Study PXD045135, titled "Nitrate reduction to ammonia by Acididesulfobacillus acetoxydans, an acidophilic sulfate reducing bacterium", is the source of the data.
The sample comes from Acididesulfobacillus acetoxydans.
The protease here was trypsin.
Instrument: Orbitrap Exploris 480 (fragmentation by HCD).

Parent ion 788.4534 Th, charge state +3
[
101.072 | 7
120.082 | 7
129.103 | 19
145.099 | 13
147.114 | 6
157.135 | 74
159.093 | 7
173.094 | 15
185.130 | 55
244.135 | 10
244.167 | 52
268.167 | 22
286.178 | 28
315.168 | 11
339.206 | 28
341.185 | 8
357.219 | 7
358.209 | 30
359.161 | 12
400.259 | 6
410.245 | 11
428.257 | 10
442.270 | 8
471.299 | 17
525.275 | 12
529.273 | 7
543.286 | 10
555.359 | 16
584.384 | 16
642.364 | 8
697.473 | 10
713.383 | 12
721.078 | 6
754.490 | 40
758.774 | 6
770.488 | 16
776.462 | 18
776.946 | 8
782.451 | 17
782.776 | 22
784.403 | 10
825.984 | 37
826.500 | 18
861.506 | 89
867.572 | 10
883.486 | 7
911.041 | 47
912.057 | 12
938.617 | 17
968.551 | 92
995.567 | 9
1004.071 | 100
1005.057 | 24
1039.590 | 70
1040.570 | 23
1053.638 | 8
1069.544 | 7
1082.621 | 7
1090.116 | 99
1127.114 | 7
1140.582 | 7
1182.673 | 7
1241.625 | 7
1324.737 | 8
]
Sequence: ALTAADVAVNRVEDALGLLLNPK [very strong]
Precursor error: +6.9 ppm; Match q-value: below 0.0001; Protein match: AhpF (DEACI_0421, A0A8S0Y1W2); Protein positions: 146-168; Taxon: Acididesulfobacillus acetoxydans; Stretches of unproven order: A1-L2, N10-R11
Peak identities:
| m/z | ion |
|---|---|
| 1004.071 | y19^2+ |
| 1090.116 | y21^2+ |
| 968.551 | y18^2+ |
| 861.506 | y16^2+ |
| 157.135 | a2 |
| 1039.590 | y20^2+ |
| 185.130 | b2 |
| 244.167 | y2 |
| 911.041 | y17^2+ |
| 754.490 | y7 |
| 825.984 | y15^2+ |
| 358.209 | y3 |
| 286.178 | b3 |
| 339.206 | b4-18 |
| 268.167 | b3-18 |
| 782.776 | p-17^3+ |
| 129.103 | y1-18 |
| 776.462 | y14^2+ |
| 782.451 | p-18^3+ |
| 938.617 | y9 |
| 471.299 | y4 |
| 584.384 | y5 |
| 173.094 | internal TA |
| 145.099 | internal TA-28 |
| 713.383 | b8 |
| 525.275 | b6-18 |
| 359.161 | internal TAAD |
| 410.245 | b5-18 |
| 543.286 | b6 |
| 428.257 | b5 |
| 697.473 | y6 |
| 867.572 | y8 |
| 995.567 | y19-17^2+ |
| 1053.638 | y10 |
| 341.185 | y3-17 |
| 357.219 | b4 |
| 1182.673 | y11 |
| 1082.621 | b11 |
| 147.114 | y1 |
| 400.259 | a5 |